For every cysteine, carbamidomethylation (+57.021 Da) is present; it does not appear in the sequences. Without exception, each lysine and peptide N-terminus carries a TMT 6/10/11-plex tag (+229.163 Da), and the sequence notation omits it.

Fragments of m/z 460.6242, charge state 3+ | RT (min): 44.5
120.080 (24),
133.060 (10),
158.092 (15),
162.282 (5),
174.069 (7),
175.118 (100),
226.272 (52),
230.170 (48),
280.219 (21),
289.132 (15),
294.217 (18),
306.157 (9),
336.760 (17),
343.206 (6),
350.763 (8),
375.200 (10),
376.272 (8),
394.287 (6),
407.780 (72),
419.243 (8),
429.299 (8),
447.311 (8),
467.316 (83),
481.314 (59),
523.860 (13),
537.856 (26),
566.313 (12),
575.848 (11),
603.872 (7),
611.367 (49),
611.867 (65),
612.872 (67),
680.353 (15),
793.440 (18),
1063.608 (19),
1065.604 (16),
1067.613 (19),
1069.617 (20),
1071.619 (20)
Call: KINFLMR, probability 99%
Modified residues: only the fixed ones; Molecular formula: C58[13C]8H112N14[15N]2O13S; Precursor error: -1.2 ppm; Intensity explained: 46%; Cleavages seen: 6 of 6; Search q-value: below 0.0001; Source protein: Small ribosomal subunit protein bS21m (MRPS21, P82921); Protein positions: 71-77; Species: Homo sapiens; Order taken from the database: none
Fragment annotation: Imm-F = 120.080, y1-NH3 = 158.092, y1 = 175.118, whole tag = 230.170, y2-NH3 = 289.132, b1 2+ = 294.217, y2 = 306.157, b2 2+ = 350.763, INF internal = 375.200, b3 2+ = 407.780, y3 = 419.243, b4 2+ = 481.314, b5 2+ = 537.856, y4 = 566.313, y5 = 680.353, y6 = 793.440

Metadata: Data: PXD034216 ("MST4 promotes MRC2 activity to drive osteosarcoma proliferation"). The sample was prepared from Homo sapiens. Recorded for this sample: strain: SaOS-2; material: osteosarcoma cells; tmt mix: MST4 overexpression and empty vector control, three replicates each. The proteins were cleaved with trypsin. Acquisition: HCD on Orbitrap Fusion.